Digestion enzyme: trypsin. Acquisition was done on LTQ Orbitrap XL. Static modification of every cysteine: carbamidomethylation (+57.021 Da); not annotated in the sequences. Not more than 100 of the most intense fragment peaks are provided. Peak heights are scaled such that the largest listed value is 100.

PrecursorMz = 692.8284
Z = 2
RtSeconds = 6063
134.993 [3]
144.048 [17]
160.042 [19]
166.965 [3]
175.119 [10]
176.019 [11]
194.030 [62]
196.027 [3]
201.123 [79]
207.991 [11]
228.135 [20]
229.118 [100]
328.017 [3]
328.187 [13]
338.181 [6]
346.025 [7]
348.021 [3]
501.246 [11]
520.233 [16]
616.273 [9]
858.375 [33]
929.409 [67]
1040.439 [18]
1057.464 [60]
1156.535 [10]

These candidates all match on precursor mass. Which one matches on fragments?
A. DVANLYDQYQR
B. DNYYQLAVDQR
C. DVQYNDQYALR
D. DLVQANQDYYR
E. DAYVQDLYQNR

DLVQANQDYYR, labeled D. Looking at matched b and y ions, we get 1 for A, 1 for B, 1 for C, 10 for D and 1 for E.

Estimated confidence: almost certain
Explained peaks: {"229.118": "b2", "201.123": "a2", "929.409": "y7", "1057.464": "y8", "858.375": "y6", "228.135": "int. VQ", "1040.439": "y8-NH3", "520.233": "y8-H2O^2", "328.187": "b3", "501.246": "y3", "1156.535": "y9", "175.119": "y1", "616.273": "y4", "338.181": "y2"}